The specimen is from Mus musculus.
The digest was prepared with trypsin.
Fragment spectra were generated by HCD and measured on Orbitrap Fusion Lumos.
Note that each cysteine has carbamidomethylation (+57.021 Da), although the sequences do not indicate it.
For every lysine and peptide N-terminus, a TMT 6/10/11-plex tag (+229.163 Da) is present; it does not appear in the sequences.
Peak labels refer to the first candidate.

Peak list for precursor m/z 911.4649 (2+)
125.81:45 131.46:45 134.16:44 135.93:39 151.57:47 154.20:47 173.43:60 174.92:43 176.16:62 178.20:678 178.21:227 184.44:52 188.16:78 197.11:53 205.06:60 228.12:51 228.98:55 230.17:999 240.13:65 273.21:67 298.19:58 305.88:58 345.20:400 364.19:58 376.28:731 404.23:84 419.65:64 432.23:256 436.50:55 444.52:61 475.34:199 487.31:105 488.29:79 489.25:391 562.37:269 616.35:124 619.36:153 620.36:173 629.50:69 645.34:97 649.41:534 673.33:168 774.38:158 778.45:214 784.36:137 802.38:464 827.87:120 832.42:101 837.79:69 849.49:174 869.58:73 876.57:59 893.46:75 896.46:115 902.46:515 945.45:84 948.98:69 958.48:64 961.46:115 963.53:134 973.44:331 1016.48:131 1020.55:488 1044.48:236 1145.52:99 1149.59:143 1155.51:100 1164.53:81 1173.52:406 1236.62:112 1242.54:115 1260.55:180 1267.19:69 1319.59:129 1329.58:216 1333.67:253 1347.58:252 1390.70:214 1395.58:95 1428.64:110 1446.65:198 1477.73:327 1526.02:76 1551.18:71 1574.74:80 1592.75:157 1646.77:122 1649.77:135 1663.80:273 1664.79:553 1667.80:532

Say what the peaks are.
y1 +K 376.28 | y2 +V 475.34 | y3 +S 562.37 | y4 +S 649.41 | y5 +E 778.45 | y6 +A 849.49 | y7 +N 963.53 | y8 +G 1020.55 | y9 +E 1149.59 | y10 +S 1236.62 | y11 +P 1333.67 | y12 +G 1390.70 | y13 +S 1477.73 | b1 +D 345.20 | b2 +S 432.23 | b3 +G 489.25 | b5 +PS 673.33 | b6 +E 802.38 | b8 +GN 973.44 | b9 +A 1044.48 | b10 +E 1173.52 | b11 +S 1260.55 | b12 +S 1347.58 | b13 +V 1446.65 | b6-H2O 784.36 | b10-H2O 1155.51 | b11-H2O 1242.54 | b12-H2O 1329.58 | b13-H2O 1428.64 | a2 404.23 | a5 645.34 | a6 774.38 | a8 945.45 | a9 1016.48 | a10 1145.52 | a12 1319.59 | p-H2O(2+) 902.46 | tag ion 230.17

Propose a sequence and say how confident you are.
* DSGPSEGNAESSVK - 99%

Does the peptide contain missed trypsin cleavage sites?
Zero.

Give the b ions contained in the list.
b1, b2, b3, b5, b6, b8, b9, b10, b11, b12 and b13.

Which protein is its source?
TBC1 domain family member 8B (Tbc1d8b, A3KGB4), residues 1044 to 1057.